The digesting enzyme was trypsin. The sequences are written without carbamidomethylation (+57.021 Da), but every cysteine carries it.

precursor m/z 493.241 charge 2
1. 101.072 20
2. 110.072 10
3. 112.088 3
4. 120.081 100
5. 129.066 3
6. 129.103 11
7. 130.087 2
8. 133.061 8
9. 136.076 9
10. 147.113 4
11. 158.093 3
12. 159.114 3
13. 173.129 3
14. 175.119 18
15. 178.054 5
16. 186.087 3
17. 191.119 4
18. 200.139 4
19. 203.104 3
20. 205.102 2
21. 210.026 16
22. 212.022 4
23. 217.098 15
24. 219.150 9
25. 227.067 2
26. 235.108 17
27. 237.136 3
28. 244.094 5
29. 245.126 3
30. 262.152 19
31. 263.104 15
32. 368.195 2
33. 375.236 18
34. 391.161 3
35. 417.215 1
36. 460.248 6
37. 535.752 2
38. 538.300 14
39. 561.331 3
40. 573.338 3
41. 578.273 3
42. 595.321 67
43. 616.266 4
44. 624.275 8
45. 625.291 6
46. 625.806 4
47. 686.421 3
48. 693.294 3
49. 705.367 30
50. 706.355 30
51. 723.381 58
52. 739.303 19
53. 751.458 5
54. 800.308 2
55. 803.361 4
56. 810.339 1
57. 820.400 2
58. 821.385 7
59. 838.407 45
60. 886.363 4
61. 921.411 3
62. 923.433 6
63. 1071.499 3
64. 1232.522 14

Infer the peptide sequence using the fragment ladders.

Charge 2+ and m/z 493.241 put the neutral mass of the precursor at 984.467 Da.

Take water plus a proton (19.018) as the start and read the y series from the C-terminus:
y1 175.119: +156.101 = R
y2 262.152: +87.033 = S
y3 375.236: +113.084 = L/I
y4 538.300: +163.064 = Y
y5 595.321: +57.021 = G
y6 723.381: +128.060 = Q
y7 838.407: +115.026 = D
Step from the last y ion to MH+: 147.07 = F

b ladder, read from the N-terminal end, beginning with a proton (1.007):
b2 263.104: +262.097 = a gap that may be D + F, or M + M (this step gives no order)
b3 391.161: +128.057 = Q

FDQGYISR matches; calculated mass 984.466 Da. Caveat: nothing in these steps tells L from I.

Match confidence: 99%
Marked peaks:
ion	m/z
y(1)+ +R	175.119
y(2)+ +S	262.152
y(3)+ +I	375.236
y(4)+ +Y	538.300
y(5)+ +G	595.321
y(6)+ +Q	723.381
y(7)+ +D	838.407
b(2)+ +FD	263.104
b(3)+ +Q	391.161
y(1)-NH3+	158.093
y(2)-NH3+	245.126
y(6)-H2O+	705.367
y(6)-NH3+	706.355
y(7)-H2O+	820.400
y(7)-NH3+	821.385
a(2)+	235.108
int(QG)	186.087
int(DQ)	244.094
immonium Q	101.072
immonium R-NH3	112.088
immonium F	120.081
immonium Y	136.076